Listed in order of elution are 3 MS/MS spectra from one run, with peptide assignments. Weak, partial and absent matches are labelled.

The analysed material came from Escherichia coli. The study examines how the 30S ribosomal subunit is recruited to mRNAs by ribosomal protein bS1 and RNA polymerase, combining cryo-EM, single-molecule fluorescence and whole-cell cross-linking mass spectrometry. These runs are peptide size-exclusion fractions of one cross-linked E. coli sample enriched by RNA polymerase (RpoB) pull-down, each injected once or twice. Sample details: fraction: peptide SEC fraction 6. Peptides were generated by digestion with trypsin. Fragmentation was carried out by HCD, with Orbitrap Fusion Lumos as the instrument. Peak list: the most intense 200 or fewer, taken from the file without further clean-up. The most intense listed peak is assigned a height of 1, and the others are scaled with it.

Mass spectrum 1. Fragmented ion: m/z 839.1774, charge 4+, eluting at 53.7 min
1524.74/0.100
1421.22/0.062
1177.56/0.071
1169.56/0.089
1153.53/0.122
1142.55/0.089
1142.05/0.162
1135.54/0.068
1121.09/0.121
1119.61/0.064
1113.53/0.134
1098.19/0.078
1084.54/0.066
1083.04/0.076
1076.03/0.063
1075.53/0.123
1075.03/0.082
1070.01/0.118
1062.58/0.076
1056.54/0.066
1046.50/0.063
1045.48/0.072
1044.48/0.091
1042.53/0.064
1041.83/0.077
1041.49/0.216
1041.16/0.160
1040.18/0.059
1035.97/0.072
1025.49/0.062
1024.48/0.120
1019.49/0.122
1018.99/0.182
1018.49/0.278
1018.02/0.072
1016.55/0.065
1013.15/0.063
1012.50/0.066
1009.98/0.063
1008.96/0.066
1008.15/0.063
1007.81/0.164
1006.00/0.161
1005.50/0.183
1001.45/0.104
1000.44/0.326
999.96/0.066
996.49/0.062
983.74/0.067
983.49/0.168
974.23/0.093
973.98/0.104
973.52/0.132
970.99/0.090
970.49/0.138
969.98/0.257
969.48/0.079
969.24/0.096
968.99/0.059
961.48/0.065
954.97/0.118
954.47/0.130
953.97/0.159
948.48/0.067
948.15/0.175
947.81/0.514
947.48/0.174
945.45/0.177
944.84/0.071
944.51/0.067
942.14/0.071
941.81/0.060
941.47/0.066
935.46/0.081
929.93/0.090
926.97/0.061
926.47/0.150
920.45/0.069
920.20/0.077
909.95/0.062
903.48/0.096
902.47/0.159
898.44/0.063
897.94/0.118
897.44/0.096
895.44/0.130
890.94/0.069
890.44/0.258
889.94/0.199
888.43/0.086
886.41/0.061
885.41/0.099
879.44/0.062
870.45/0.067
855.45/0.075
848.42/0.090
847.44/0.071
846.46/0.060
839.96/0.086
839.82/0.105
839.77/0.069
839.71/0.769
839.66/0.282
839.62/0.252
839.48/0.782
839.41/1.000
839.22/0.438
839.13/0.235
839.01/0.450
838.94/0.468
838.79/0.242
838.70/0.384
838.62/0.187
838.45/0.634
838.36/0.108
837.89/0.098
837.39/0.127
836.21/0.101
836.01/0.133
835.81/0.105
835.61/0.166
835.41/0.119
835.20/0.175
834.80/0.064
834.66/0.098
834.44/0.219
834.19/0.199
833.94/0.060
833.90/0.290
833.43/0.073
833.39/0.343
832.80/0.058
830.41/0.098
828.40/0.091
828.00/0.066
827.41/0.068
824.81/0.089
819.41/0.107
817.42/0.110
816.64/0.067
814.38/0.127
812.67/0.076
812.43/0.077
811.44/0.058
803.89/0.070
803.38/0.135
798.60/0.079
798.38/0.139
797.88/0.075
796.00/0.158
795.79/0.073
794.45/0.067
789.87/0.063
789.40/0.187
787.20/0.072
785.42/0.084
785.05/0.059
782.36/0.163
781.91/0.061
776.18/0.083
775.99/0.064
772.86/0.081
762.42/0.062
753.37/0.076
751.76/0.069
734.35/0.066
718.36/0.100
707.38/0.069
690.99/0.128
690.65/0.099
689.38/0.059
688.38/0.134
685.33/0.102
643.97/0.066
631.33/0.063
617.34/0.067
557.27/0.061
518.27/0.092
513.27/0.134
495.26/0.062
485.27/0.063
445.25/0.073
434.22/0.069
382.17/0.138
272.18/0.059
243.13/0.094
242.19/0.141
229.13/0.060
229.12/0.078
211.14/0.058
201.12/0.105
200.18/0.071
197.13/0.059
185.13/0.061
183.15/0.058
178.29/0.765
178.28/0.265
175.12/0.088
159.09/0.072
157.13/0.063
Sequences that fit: {"EVNGLPLAYLDSAASAQKPSQVIDAEAEFYR picked at isotope +1": 0.90}
Elemental formula: C149H230N38O50
Protein match: Cysteine desulfurase (sufS, Q7ADI4)
Protein's organism: Escherichia coli
Observed mass: 3352.680 Da (M+1 peak)
Stretches of unproven order: E1-V2, N3-L5, P6-A8, Y9-L10, S12-A13, A16-K18, P19-V22, A27-Y30
Matched peaks: y1 at 175.12, y5 at 685.33, y6 at 814.38, y7 at 885.41, y8 at 1000.44, y9 at 1113.53, y9^2 at 557.27, y13 at 1524.74, y16^2 at 926.47, y17^2 at 969.98, y18^2 at 1005.50, y20^2 at 1084.54, y21^2 at 1142.05, y26^3 at 947.48, b2 at 229.12, b5 at 513.27, b8 at 794.45, y17-NH3^2 at 961.48, y18-H2O^2 at 996.49, y20-H2O^2 at 1075.53, b4-H2O at 382.17, b5-H2O at 495.26, a2 at 201.12, a5 at 485.27, prec-NH3^4 at 834.66, int(PLAY) at 445.25, y16^2+i at 926.97, y26^3+i at 947.81, y26^3+2i at 948.15, y26^3+3i at 948.48, y17^2+i at 970.49, y17^2+2i at 970.99, y8+i at 1001.45, y18^2+i at 1006.00, y20-H2O^2+i at 1076.03, y21^2+i at 1142.55

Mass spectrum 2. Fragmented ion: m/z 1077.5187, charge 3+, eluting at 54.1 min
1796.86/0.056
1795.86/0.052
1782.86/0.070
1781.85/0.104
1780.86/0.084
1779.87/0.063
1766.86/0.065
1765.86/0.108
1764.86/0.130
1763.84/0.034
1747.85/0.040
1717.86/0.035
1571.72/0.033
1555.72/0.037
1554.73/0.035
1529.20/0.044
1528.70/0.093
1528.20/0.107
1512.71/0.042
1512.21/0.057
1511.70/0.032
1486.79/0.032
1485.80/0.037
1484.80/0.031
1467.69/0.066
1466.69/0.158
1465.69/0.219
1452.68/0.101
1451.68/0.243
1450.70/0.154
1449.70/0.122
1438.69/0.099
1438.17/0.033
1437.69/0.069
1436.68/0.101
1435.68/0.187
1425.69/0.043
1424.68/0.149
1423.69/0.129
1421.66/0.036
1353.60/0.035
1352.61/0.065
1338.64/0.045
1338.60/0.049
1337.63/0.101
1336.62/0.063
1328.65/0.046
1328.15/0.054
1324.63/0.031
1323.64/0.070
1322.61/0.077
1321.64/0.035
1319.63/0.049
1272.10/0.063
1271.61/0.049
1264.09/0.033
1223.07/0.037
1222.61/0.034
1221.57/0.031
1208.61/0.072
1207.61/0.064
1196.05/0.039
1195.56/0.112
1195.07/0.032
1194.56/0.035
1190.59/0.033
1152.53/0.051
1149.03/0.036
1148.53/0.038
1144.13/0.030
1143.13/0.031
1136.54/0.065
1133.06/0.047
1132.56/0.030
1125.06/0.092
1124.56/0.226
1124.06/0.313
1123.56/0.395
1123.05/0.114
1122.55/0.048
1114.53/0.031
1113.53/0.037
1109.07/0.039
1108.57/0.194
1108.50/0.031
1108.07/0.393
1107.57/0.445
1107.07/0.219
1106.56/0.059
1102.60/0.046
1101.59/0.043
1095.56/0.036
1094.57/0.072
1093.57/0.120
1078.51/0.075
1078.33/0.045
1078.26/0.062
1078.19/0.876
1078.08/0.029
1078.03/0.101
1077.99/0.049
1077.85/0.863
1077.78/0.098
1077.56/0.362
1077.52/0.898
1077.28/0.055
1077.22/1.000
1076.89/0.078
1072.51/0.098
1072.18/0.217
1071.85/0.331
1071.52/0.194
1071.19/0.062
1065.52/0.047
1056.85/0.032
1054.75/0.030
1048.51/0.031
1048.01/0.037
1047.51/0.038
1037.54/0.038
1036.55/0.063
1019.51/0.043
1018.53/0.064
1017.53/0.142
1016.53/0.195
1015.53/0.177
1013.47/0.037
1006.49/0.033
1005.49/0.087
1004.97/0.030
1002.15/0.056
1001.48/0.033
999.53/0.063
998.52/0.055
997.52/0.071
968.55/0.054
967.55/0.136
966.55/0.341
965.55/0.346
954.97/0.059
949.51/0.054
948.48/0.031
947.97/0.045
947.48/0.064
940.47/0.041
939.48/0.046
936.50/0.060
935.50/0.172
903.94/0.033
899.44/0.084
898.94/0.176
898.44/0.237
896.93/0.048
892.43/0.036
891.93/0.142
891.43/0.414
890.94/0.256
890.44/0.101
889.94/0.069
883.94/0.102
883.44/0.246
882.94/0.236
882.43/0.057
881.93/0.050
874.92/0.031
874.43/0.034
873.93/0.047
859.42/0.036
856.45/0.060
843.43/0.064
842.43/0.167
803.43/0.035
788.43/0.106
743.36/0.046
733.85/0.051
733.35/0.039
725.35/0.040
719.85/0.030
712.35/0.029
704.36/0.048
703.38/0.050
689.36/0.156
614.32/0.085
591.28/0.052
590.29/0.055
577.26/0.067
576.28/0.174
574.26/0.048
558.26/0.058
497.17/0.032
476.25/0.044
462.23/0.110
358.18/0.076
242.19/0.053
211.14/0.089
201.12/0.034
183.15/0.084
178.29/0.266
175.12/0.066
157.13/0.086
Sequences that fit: {"DIKEQEVYMGEIQLMTDNGTFVINGTER": 0.75}
Observed mass: 3229.534 Da
Matched peaks: y1 at 175.12, y4 at 462.23, y5 at 576.28, y6 at 689.36, y7 at 788.43, y8 at 935.50, y9 at 1036.55, y10 at 1093.57, y11 at 1207.61, y13 at 1423.69, y13^2 at 712.35, y14 at 1554.73, y16 at 1795.86, y16^2 at 898.44, y18^2 at 1019.51, y20^2 at 1113.53, y26^3 at 1001.48, b5 at 614.32, b6 at 743.36, b7 at 842.43, b8 at 1005.49, b9 at 1136.54, b11 at 1322.61, b12 at 1435.68, b16^2 at 954.97, b20^2 at 1148.53, b22^2 at 1271.61, b23^2 at 1328.15, y5-H2O at 558.26, y11-NH3 at 1190.59, b6-H2O at 725.35, b23-NH3^2 at 1319.63, a2 at 201.12, prec-H2O^3 at 1071.52, prec^3 at 1077.52, b7+i at 843.43, y16^2+i at 898.94, y16^2+2i at 899.44, y8+i at 936.50, b8+i at 1006.49, prec-H2O^3+i at 1071.85, prec-H2O^3+2i at 1072.18, prec-H2O^3+3i at 1072.51, prec^3+i at 1077.85, y10+i at 1094.57, y10+2i at 1095.56, b20^2+i at 1149.03, y11+i at 1208.61, b22^2+i at 1272.10, b23^2+i at 1328.65, y13+i at 1424.68, y13+2i at 1425.69, b12+i at 1436.68, b12+2i at 1437.69, b12+3i at 1438.69, y14+i at 1555.72, y16+i at 1796.86

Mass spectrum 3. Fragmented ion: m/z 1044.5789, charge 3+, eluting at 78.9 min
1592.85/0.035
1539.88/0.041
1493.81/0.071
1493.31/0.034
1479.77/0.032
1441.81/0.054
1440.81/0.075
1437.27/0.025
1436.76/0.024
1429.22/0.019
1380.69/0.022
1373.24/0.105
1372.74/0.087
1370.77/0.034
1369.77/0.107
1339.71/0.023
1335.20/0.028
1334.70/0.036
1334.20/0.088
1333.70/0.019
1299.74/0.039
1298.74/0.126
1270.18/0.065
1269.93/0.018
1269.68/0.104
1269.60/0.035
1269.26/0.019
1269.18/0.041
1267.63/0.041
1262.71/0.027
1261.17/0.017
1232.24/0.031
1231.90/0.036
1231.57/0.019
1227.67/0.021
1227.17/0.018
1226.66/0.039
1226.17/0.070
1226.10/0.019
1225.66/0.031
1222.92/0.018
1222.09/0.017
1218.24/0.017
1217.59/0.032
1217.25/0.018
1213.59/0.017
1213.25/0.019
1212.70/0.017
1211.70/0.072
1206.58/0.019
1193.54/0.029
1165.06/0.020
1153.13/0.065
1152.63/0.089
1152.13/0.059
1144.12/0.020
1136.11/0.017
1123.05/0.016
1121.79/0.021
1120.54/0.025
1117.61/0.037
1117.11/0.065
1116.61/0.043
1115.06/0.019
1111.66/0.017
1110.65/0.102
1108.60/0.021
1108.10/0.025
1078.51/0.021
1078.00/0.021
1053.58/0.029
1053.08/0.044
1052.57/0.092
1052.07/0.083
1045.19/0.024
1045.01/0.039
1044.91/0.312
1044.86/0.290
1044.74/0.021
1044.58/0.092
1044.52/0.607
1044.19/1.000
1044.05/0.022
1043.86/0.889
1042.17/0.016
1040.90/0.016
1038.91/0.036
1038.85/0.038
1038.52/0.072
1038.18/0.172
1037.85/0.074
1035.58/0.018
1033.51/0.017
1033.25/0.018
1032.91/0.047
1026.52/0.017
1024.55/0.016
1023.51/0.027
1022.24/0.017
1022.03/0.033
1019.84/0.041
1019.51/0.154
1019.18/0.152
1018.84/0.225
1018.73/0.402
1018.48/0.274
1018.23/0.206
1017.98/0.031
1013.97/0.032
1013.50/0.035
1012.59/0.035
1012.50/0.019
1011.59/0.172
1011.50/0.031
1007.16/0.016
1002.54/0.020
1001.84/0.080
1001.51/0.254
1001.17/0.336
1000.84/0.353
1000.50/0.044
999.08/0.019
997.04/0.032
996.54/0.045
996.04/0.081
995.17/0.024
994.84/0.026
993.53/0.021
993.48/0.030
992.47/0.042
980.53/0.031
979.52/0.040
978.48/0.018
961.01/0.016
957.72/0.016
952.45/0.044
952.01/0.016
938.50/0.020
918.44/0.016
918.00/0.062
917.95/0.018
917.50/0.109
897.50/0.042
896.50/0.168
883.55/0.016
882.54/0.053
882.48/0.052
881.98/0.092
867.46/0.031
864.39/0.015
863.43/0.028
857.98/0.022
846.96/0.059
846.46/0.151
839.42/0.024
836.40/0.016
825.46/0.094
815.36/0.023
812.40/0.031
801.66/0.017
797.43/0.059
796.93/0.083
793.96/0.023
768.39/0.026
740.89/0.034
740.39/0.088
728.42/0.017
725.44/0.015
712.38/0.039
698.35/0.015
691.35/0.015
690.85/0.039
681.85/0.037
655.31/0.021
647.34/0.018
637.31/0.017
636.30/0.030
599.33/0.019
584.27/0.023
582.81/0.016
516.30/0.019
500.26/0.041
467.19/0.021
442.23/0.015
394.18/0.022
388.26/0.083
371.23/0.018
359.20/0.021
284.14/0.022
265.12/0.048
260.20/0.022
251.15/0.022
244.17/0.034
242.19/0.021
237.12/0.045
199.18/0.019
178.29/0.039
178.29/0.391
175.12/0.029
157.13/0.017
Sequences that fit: {"HIYAQVIAPNGSEVLVAASTVEKAIAE[Dehydrated]QLK": 0.70}
Observed mass: 3130.715 Da
Matched peaks: y2 at 260.20, y3 at 388.26, y8 at 882.54, y9 at 1011.59, y10 at 1110.65, y11 at 1211.70, y12 at 1298.74, y13 at 1369.77, y14 at 1440.81, y15 at 1539.88, b2 at 251.15, b6 at 712.38, b7 at 825.46, b8 at 896.50, b11^2 at 582.81, b13 at 1380.69, b13^2 at 690.85, b14 at 1479.77, b14^2 at 740.39, b15 at 1592.85, b15^2 at 796.93, b16^2 at 846.46, b17^2 at 881.98, b18^2 at 917.50, b19^2 at 961.01, b27^2 at 1372.74, b28^2 at 1436.76, b29^2 at 1493.31, y2-H2O at 242.19, y3-NH3 at 371.23, b13-H2O^2 at 681.85, b19-H2O^2 at 952.01, b20-H2O^2 at 1002.54, b21-H2O^2 at 1052.07, prec-NH3^3 at 1038.91, prec^3 at 1044.58, int(PNGSEV) at 584.27, b13^2+i at 691.35, b14^2+i at 740.89, b15^2+i at 797.43, b16^2+i at 846.96, b17^2+i at 882.48, y8+i at 883.55, b8+i at 897.50, b18^2+i at 918.00, y9+i at 1012.59, prec^3+i at 1044.91, b21-H2O^2+i at 1052.57, b21-H2O^2+2i at 1053.08, b21-H2O^2+3i at 1053.58, y10+i at 1111.66, y11+i at 1212.70, y12+i at 1299.74, y13+i at 1370.77, b27^2+i at 1373.24, b28^2+i at 1437.27, y14+i at 1441.81, b29^2+i at 1493.81